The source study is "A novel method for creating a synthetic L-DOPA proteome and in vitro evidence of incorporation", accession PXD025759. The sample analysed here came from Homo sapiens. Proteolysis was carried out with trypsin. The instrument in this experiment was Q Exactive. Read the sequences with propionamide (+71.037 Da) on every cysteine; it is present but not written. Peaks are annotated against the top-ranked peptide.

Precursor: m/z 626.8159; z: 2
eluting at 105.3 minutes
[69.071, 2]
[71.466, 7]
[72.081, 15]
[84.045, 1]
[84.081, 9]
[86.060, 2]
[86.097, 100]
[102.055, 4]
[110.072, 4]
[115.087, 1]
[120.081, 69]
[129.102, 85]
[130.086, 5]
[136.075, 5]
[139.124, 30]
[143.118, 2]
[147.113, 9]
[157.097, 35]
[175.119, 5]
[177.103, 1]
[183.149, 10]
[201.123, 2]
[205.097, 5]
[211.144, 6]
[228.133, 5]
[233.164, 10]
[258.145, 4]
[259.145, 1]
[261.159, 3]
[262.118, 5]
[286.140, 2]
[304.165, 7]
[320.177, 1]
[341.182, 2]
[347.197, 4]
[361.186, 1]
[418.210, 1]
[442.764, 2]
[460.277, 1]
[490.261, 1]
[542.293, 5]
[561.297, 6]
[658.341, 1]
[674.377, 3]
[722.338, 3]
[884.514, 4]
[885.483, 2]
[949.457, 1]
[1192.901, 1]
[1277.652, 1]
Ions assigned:
147.11 → y1 +K
347.20 → y3 +AE
460.28 → y4 +L
722.34 → y6 +DM(+15.99)
949.46 → y9 +GGL
157.10 → b1 +(+43.01)-I
304.17 → b2 +F
361.19 → b3 +G
418.21 → b4 +G
130.09 → y1-NH3
258.15 → y2-H2O
658.34 → y6-CH4SO
129.10 → a1
177.10 → int FG-CO
205.10 → int FG
228.13 → int GGL
262.12 → int FGG
286.14 → int GLD
84.05 → imm. E-H2O
84.08 → imm. K-NH3
86.10 → imm. L/I
102.06 → imm. E
120.08 → imm. F
Peptide matches:
  (+43.01)-IFGGLDM(+15.99)LAEK	probable
Modified residues: carbamylation on the N-terminus and oxidation on M7
Chemical formula: C55H89N13O18S
Calculated monoisotopic mass: 1251.6169 Da
Mass error: +0.3 ppm
Share of listed intensity explained: 73%
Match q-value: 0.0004
From protein: Acidic leucine-rich nuclear phosphoprotein 32 family member B (ANP32B, Q92688)
Position in protein: 76-86
Protein's organism: Homo sapiens
Neutral mass: 1251.617 Da